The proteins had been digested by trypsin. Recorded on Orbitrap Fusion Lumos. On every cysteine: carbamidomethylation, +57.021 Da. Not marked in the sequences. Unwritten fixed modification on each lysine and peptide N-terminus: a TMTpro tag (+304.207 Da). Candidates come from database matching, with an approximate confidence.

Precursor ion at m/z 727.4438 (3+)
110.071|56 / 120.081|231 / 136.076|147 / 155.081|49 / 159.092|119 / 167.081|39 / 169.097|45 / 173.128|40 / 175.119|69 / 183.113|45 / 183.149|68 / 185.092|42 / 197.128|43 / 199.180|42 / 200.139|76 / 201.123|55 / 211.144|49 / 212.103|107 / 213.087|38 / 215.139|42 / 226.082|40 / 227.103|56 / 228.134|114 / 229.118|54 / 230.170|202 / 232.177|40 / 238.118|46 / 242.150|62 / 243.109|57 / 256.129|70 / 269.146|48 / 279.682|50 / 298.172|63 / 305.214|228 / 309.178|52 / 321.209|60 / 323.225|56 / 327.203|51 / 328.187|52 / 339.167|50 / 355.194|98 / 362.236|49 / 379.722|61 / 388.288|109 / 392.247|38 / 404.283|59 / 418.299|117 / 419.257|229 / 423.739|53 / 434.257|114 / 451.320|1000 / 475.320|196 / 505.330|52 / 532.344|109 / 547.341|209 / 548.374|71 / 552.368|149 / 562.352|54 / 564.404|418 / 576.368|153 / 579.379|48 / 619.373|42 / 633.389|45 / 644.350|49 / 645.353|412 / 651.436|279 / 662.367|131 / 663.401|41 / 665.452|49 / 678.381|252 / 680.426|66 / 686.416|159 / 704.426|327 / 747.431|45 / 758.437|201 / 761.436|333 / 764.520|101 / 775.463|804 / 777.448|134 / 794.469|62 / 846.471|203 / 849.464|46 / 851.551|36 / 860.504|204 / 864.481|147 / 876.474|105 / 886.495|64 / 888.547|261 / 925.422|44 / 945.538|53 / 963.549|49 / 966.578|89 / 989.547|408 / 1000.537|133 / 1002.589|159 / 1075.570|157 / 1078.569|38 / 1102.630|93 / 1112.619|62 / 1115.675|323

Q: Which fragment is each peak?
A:
- 451.320: y1 +K
- 564.404: y2 +L
- 651.436: y3 +S
- 764.520: y4 +L
- 851.551: y5 +S
- 966.578: y6 +D
- 362.236: b1 +G
- 475.320: b2 +I
- 576.368: b3 +T
- 704.426: b4 +Q
- 775.463: b5 +A
- 888.547: b6 +L
- 1002.589: b7 +N
- 1115.675: b8 +L
- 794.469: y12-NH3(2+)
- 686.416: b4-H2O
- 758.437: b5-NH3
- 548.374: a3
- 327.203: internal NLV
- 328.187: internal LVD
- 305.214: whole tag

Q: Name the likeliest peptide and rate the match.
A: {"GITQALNLVDSLSLK": "99%"}
Probably co-isolated: EVEVVEIIQATVIK, charge 3, m/z 726.78; its peaks: b3 662.367, b4 761.436, b5 860.504, b6 989.547, b7 1102.630